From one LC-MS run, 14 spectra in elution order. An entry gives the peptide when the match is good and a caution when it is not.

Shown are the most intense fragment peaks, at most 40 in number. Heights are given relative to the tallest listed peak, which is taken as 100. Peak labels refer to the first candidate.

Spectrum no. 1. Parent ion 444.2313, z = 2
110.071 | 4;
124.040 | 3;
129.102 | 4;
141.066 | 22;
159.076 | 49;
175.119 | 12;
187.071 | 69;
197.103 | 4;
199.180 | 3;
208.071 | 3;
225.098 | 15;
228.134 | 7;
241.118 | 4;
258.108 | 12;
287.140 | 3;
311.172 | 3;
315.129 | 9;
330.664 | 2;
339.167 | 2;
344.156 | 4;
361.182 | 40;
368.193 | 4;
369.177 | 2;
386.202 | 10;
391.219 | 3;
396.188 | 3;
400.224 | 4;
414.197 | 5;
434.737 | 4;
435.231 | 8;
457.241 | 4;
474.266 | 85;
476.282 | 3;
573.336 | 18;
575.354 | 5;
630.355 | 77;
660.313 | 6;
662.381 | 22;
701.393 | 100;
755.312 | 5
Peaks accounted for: y1 175.119, y3 361.182, y4 474.266, y5 573.336, y6 630.355, y7 701.393, b2 187.071, b3 258.108, b4 315.129, b5 414.197, y3-NH3 344.156, y4-NH3 457.241, b5-H2O 396.188, a2 159.076, a5 386.202, parent-H2O^2 435.231, internal-AGV 228.134
Candidate peptides:
  GEAGVIGER (99%)
Cleavages seen: 6 of 8
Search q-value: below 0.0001
Protein match: Ficolin-1 (FCN1, O00602)
Taxon: Homo sapiens

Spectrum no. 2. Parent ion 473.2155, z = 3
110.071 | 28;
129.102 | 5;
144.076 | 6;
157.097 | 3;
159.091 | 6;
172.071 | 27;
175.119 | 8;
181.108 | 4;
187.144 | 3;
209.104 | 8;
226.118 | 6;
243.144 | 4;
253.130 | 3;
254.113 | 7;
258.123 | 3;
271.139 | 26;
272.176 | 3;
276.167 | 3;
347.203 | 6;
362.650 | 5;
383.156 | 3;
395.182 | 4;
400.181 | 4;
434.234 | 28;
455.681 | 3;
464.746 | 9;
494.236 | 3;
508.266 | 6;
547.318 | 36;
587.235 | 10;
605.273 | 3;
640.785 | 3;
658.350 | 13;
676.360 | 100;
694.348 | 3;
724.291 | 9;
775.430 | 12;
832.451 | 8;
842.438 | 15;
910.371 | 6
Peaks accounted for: y1 175.119, y4 587.235, y5 724.291, y5^2 362.650, y6 910.371, y6^2 455.681, y8^2 605.273, y9^2 640.785, b2 209.104, b3 395.182, b4 508.266, b5 694.348, a2 181.108, imm. H 110.071, imm. W 159.091
Candidate peptides:
  HAWIWHDC(+57.02)HR (99%)
Cleavages seen: 7 of 9
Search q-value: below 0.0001
Protein match: Lysyl oxidase homolog 2 (LOXL2, Q9Y4K0)
Taxon: Homo sapiens
Probably mixed in: NGVELSATR, charge 2, m/z 473.75; its peaks: b2 172.071, b3 271.139, y2 276.167, y3 347.203, b4 400.181, y4 434.234, y5 547.318, y6 676.360, y7 775.430, y8 832.451

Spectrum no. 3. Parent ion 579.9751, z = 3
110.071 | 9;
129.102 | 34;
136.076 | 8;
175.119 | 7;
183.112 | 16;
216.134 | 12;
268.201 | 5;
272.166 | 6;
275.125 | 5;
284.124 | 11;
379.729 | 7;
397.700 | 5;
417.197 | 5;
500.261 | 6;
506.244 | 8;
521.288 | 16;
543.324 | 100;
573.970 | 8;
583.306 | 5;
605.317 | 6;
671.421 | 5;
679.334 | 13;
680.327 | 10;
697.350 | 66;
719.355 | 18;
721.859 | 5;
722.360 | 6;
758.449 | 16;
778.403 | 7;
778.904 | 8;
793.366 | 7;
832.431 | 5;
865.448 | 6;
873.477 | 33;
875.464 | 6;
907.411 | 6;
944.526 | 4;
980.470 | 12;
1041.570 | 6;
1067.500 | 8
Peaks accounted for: y1 175.119, y5 671.421, y6 758.449, y6^2 379.729, y7 873.477, y9^2 543.324, b7 865.448, b8 980.470, b9 1067.500, parent-H2O^3 573.970, imm. H 110.071
Candidate peptides:
  QHQMQLVDSIVRQR (90%)
Cleavages seen: 5 of 13
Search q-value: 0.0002
Protein match: Nucleoprotein TPR (TPR, P12270)
Taxon: Homo sapiens

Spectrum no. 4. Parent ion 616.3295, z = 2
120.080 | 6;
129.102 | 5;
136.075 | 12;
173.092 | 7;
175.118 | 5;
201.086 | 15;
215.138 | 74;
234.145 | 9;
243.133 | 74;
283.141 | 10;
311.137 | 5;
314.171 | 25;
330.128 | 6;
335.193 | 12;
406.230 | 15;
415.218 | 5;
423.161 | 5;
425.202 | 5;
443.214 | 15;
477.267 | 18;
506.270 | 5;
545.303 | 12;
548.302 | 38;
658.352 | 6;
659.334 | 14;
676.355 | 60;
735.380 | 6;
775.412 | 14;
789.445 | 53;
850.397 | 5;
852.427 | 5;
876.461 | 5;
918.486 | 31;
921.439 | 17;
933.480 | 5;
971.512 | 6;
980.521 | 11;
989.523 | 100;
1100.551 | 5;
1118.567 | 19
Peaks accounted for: y2 234.145, y3 335.193, y4 406.230, y5 477.267, y6 548.302, y7 676.355, y8 789.445, y9 918.486, y10 989.523, y11 1118.567, b2 243.133, b3 314.171, b4 443.214, y1-H2O 129.102, y7-H2O 658.352, y7-NH3 659.334, y10-H2O 971.512, y11-H2O 1100.551, b4-H2O 425.202, a2 215.138, a4 415.218, internal-AT 173.092, internal-EA 201.086, internal-EAE 330.128
Candidate peptides:
  LEAELQAAATSK (99%)
Cleavages seen: 10 of 11
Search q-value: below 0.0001
Protein match: Coiled-coil domain-containing protein 88B (CCDC88B, A6NC98)
Taxon: Homo sapiens

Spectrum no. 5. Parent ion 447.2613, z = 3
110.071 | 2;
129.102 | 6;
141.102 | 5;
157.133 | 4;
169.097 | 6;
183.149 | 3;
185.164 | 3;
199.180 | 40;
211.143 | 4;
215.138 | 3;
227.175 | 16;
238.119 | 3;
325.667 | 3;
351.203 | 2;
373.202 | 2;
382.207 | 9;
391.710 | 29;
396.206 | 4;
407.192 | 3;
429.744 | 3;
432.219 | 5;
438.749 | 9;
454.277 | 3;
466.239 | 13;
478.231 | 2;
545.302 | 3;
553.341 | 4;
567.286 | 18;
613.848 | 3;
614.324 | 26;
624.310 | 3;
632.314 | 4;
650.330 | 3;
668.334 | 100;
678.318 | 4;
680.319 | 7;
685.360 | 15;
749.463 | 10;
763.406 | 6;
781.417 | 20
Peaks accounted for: y4 454.277, y5 553.341, y7 749.463, y11^2 613.848, y1-H2O 129.102, a2 157.133, imm. H 110.071
Candidate peptides:
  LADKYPVVHIGK (90%)
Cleavages seen: 4 of 11
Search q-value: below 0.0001
Protein match: Procollagen-lysine,2-oxoglutarate 5-dioxygenase 2 (PLOD2, O00469)
Taxon: Homo sapiens

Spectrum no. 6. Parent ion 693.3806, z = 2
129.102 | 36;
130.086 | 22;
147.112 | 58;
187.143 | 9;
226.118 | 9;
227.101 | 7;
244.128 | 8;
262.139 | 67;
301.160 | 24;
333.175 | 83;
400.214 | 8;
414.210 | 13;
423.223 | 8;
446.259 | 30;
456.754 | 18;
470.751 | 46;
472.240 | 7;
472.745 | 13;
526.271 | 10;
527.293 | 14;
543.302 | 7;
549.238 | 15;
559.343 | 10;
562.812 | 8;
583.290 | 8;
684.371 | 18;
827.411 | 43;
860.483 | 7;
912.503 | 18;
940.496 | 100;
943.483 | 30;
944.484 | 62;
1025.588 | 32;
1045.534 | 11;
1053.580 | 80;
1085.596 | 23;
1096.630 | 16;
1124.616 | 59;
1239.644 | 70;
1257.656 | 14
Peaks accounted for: y1 147.112, y2 262.139, y3 333.175, y4 446.259, y5 559.343, y8 860.483, y10 1085.596, y10^2 543.302, b3 301.160, b5 526.271, b6 583.290, b8 827.411, b8^2 414.210, b9 940.496, b9^2 470.751, b10 1053.580, b10^2 527.293, b11 1124.616, b11^2 562.812, b12 1239.644, y1-H2O 129.102, y1-NH3 130.086, y2-H2O 244.128, a9 912.503, a10 1025.588, parent-H2O^2 684.371, internal-PQ 226.118
Candidate peptides:
  GSRPQGPFLIADK (99%)
Cleavages seen: 8 of 12
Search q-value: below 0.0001
Protein match: Matrix metalloproteinase-9 (MMP9, P14780)
Taxon: Homo sapiens

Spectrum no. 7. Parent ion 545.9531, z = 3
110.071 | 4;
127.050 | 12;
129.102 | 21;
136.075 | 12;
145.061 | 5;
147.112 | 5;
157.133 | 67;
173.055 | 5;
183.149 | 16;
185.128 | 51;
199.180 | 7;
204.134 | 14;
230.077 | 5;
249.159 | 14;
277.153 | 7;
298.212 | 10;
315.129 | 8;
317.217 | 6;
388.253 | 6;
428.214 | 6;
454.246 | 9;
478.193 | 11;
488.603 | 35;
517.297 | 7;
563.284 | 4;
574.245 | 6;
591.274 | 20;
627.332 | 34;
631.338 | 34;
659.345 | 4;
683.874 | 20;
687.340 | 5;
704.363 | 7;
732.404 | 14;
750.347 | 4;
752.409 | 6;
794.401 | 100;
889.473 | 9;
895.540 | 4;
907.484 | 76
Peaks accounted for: y1 147.112, y6 752.409, y7 889.473, y11^2 627.332, y12^2 683.874, y13^2 732.404, y13^3 488.603, b2 173.055, y1-H2O 129.102, a2 145.061, imm. H 110.071, imm. Y 136.075
Candidate peptides:
  GDPIGGHIHSYLLEK (90%)
Cleavages seen: 6 of 14
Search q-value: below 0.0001
Protein match: Unconventional myosin-Ig (MYO1G, B0I1T2)
Taxon: Homo sapiens

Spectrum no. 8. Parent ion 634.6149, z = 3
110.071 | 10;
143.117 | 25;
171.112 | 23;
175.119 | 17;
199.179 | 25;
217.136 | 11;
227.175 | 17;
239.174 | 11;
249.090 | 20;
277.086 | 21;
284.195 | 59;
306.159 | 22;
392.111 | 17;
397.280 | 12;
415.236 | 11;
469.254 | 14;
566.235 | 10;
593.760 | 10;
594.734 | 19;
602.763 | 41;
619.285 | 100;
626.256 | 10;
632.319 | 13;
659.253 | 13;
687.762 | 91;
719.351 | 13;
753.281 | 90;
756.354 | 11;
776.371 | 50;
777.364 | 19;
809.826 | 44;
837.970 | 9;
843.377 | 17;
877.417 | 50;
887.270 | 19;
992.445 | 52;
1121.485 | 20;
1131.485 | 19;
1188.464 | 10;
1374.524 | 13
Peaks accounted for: y1 175.119, y2 306.159, y5 619.285, y6 756.354, y7 843.377, y10 1188.464, y10^2 594.734, y11^2 659.253, y12 1374.524, y12^2 687.762, y13^2 753.281, y14^2 809.826, b2 171.112, b3 284.195, b4 397.280, a2 143.117, internal-II-CO 199.179, internal-II 227.175, internal-IIMG 415.236, imm. H 110.071
Candidate peptides:
  GIIIMGEDDDSHPSEMR (99%)
Cleavages seen: 11 of 16
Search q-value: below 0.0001
Protein match: PITH domain-containing protein 1 (PITHD1, Q9GZP4)
Taxon: Homo sapiens
Probably mixed in: M(+15.99)EDTGSYFFR, charge 2, m/z 634.76; its peaks: b2 277.086, b3 392.111, y3 469.254, y4 632.319, y5 719.351, y6 776.371, y7 877.417, y8 992.445, y9 1121.485

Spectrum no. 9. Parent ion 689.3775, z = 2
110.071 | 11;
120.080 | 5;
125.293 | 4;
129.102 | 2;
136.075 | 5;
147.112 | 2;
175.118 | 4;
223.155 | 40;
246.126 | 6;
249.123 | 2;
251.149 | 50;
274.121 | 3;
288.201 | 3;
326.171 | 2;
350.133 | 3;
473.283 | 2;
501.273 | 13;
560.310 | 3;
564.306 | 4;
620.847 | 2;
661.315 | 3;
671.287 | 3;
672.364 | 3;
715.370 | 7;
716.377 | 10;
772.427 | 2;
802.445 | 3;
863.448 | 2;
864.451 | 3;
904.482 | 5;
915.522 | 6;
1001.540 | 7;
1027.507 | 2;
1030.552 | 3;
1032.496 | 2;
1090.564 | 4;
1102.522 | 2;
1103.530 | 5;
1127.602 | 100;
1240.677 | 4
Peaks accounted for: y1 175.118, y2 288.201, y4 473.283, y5 560.310, y7 802.445, y8 915.522, y9 1030.552, y10 1127.602, y10^2 564.306, y11 1240.677, y11^2 620.847, b2 251.149, b10 1090.564, a2 223.155, internal-LPD 326.171, imm. H 110.071
Candidate peptides:
  HLPDLIESGQLR (99%)
Cleavages seen: 9 of 11
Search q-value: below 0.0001
Protein match: Indoleamine 2,3-dioxygenase 1 (IDO1, P14902)
Taxon: Homo sapiens

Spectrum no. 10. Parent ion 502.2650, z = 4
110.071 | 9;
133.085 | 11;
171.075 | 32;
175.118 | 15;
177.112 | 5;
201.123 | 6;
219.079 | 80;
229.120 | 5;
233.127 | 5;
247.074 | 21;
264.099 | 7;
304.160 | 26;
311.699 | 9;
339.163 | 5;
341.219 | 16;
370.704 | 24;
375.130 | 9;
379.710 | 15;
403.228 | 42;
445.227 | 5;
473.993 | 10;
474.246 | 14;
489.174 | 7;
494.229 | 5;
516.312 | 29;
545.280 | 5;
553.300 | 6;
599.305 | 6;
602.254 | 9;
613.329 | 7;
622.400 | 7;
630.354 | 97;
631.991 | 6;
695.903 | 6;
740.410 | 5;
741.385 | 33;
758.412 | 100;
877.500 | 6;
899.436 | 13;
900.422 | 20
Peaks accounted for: y1 175.118, y7 877.500, y9^2 553.300, y14^3 599.305, y15^4 473.993, y10-NH3^2 613.329, imm. H 110.071, y15^4 13C 474.246
Candidate peptides:
  IPYYNIHPMPVHLQQR (90%)
Cleavages seen: 5 of 15
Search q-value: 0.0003
Protein match: GDH/6PGL endoplasmic bifunctional protein (H6PD, O95479)
Taxon: Homo sapiens

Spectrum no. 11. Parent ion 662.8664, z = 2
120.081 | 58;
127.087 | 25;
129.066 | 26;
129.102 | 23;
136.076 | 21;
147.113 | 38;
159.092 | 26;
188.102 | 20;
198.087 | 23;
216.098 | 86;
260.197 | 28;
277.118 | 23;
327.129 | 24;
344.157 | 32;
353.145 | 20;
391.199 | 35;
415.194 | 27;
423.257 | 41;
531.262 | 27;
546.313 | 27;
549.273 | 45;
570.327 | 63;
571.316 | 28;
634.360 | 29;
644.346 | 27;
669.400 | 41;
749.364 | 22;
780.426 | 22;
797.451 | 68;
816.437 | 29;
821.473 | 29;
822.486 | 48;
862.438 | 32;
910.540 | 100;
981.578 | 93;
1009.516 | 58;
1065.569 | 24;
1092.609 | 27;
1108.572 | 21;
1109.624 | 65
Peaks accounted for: y1 147.113, y2 260.197, y3 423.257, y4 570.327, y5 669.400, y6 797.451, y7 910.540, y8 981.578, y9 1109.624, b2 216.098, b3 344.157, b4 415.194, y1-H2O 129.102, y6-NH3 780.426, y9-NH3 1092.609, b2-H2O 198.087, b3-NH3 327.129, a2 188.102, imm. F 120.081, imm. Y 136.076
Candidate peptides:
  TNQALQVFYIK (99%)
Cleavages seen: 9 of 10
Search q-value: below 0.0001
Protein match: Plexin-C1 (PLXNC1, O60486)
Taxon: Homo sapiens

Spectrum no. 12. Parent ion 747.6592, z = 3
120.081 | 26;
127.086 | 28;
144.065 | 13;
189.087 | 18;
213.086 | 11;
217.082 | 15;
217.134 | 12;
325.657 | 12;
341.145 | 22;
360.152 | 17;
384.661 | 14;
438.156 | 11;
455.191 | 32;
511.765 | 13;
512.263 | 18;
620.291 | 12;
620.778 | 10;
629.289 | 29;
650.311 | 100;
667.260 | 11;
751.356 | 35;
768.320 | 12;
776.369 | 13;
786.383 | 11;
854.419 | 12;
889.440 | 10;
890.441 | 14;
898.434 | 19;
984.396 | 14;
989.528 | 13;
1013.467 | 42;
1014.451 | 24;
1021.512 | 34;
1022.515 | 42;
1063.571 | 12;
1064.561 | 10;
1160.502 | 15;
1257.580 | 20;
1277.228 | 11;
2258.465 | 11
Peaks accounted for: y5 650.311, y5^2 325.657, y6 751.356, y7 898.434, y8 1013.467, y10 1257.580, y10^2 629.289, b2 217.082, b7 768.320, b9 984.396, y10-H2O^2 620.291, y10-NH3^2 620.778, a2 189.087, internal-PD 213.086, internal-PEN 341.145, internal-PENN 455.191, imm. F 120.081
Candidate peptides:
  DTPENNPDTPFDFTPENYK (90%)
Cleavages seen: 7 of 18
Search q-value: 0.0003
Protein match: NADH dehydrogenase [ubiquinone] flavoprotein 2, mitochondrial (NDUFV2, P19404)
Taxon: Homo sapiens

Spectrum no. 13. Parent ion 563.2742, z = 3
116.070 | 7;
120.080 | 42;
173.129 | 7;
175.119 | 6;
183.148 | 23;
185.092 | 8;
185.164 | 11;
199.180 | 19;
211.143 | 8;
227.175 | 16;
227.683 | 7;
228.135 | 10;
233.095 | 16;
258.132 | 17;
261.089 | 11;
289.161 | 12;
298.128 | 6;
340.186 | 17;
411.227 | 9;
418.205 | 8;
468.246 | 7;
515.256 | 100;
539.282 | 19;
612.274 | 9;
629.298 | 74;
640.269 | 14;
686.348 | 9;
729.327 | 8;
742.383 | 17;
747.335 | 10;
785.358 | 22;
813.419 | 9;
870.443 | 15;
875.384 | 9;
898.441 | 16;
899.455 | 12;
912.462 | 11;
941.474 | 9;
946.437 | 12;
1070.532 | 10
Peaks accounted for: y1 175.119, y2 289.161, y3 418.205, y4 515.256, y4^2 258.132, y5 629.298, y6 742.383, y7 813.419, y8 870.443, y9 941.474, y10 1070.532, b2 261.089, b6 747.335, b8 875.384, b9 946.437, y5-NH3 612.274, b6-H2O 729.327, a2 233.095, internal-PI-CO 183.148, internal-PI 211.143, internal-IN 228.135, internal-PIE 340.186, internal-PIEA 411.227, internal-PIEAG 468.246, internal-PIEAGA 539.282, imm. F 120.080
Candidate peptides:
  EMFPIEAGAINPENR (99%)
Cleavages seen: 11 of 14
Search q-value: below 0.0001

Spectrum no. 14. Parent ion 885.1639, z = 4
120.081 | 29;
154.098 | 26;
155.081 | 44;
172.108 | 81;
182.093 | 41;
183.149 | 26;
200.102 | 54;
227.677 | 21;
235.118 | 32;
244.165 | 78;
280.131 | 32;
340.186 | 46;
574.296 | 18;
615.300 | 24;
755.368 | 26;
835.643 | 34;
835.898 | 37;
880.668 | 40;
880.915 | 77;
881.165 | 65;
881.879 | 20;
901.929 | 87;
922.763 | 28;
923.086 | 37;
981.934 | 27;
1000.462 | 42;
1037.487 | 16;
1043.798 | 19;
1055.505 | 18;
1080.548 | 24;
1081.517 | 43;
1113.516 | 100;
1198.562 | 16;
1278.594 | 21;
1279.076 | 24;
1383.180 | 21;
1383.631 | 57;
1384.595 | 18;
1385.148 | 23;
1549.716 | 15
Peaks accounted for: y2 244.165, y9 1080.548, y15^2 901.929, y16^2 981.934, y25^3 1000.462, y28^3 1113.516, b2 200.102, b2-H2O 182.093, b3-NH3 280.131, a2 172.108, parent-H2O^4 880.668, parent-NH3^4 880.915, internal-PH 235.118, internal-PLE 340.186, internal-PLEPH 574.296, imm. F 120.081, parent-NH3^4 13C 881.165
Candidate peptides:
  QAPLEPHPLC(+57.02)GLDFC(+57.02)PTNC(+57.02)HINLMEVSYPK (60%)

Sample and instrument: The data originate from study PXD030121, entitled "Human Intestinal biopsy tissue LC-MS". The biological material was derived from Homo sapiens. Conditions of this sample: material: colon biopsy tissue; clinical group: severe ulcerative colitis; treatment: none (no infliximab history). The peptides result from digestion with trypsin. Peptides were fragmented with HCD and the spectra were recorded on Orbitrap Exploris 480.